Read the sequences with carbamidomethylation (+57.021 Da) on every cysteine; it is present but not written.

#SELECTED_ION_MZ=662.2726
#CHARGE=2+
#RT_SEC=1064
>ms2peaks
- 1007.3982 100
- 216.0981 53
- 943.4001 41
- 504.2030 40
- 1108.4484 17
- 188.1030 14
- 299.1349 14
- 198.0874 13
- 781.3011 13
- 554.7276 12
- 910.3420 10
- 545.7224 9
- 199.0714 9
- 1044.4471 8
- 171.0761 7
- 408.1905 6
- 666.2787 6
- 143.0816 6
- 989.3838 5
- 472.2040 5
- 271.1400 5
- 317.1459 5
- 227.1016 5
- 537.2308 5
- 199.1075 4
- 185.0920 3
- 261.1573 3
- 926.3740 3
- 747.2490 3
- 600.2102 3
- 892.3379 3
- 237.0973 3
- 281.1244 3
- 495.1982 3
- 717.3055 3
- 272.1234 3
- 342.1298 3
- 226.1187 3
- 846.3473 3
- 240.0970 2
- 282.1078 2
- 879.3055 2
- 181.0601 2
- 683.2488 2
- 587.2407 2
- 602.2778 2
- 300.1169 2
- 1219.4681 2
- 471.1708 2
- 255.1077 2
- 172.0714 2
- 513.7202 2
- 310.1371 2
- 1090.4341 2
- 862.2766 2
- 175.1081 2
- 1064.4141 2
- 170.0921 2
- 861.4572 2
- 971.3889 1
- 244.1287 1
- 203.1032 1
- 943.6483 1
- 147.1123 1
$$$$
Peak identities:
147.1123 y1
261.1573 y2
408.1905 y3
537.2308 y4
666.2787 y5
781.3011 y6
910.3420 y7
1007.3982 y8
504.2030 y8++
1108.4484 y9
554.7276 y9++
216.0981 b2
317.1459 b3
244.1287 y2-NH3
602.2778 y5-CH4SO
717.3055 y6-CH4SO
846.3473 y7-CH4SO
892.3379 y7-H2O
943.4001 y8-CH4SO
989.3838 y8-H2O
472.2040 y8-CH4SO++
495.1982 y8-H2O++
1044.4471 y9-CH4SO
1090.4341 y9-H2O
545.7224 y9-H2O++
198.0874 b2-H2O
199.0714 b2-NH3
299.1349 b3-H2O
300.1169 b3-NH3
188.1030 a2
175.1081 TT-CO internal
185.0920 TT-H2O internal
199.1075 TP internal
203.1032 TT internal
227.1016 PE internal
342.1298 PED internal
471.1708 PEDE internal
747.2490 PEDEEM(ox) internal
Plausible peptides:
#1 NTTPEDEEM(ox)NK (99%)
Theoretical neutral mass: 1322.5296 Da; Precursor mass error: +0.8 ppm; Explained intensity: 87%; Cleavages seen: 9 of 10; From protein: Vitellogenin (RvY_01073-1, A0A1D1UL42); Observed mass: 1322.531 Da; Residues whose order the peaks leave open: N1-T2

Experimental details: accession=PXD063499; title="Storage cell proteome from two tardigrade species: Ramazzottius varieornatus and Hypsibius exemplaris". Organisms in this study: Ramazzottius varieornatus and Hypsibius exemplaris. The sample: material: storage cells; treatment: starved 48 h. Protein digestion was performed with trypsin. Tandem mass spectra were obtained on Orbitrap Exploris 480 by means of HCD fragmentation.